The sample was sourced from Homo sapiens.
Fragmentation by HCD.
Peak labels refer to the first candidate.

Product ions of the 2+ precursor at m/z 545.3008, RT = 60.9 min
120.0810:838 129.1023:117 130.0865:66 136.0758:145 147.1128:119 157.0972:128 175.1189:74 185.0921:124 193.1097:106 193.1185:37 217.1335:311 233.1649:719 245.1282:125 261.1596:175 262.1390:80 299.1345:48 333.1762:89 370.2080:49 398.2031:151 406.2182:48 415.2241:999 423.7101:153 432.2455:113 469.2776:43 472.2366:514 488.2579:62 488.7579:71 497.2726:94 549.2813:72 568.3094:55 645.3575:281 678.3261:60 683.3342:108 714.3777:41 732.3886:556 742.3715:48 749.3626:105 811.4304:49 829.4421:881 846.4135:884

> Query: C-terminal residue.
K = lysine.

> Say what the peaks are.
120.08 -> imm F, 129.10 -> y1-H2O, 130.09 -> y1-NH3, 147.11 -> y1, 157.10 -> int(GV), 185.09 -> int(PS), 217.13 -> int(FP-CO), 233.16 -> a2, 245.13 -> int(FP), 261.16 -> b2, 262.14 -> y2, 299.13 -> int(PSGG), 333.18 -> y3, 398.20 -> int(PSGGV), 406.22 -> y9-H2O^2+, 415.22 -> y9^2+, 432.25 -> y4, 488.76 -> y10^2+, 497.27 -> int(PSGGVV), 645.36 -> y7, 714.38 -> y8-H2O, 732.39 -> y8, 811.43 -> y9-H2O, 829.44 -> y9

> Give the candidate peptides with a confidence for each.
IFPSGGVVADK
Confidence: 99%

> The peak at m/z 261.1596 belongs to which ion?
The identity of the m/z 261.1596 peak is b2: the first 2 residues (IF), charge 1+.

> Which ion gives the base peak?
m/z 415.2241 is assigned as y9^2+, that is, the last 9 residues (PSGGVVADK), charge 2+.

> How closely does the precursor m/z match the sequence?
Calculated m/z 545.3006 implies an error of +0.4 ppm.

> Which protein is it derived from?
Alpha-2-macroglobulin-like protein 1 (A2ML1, A8K2U0), residues 539 to 549.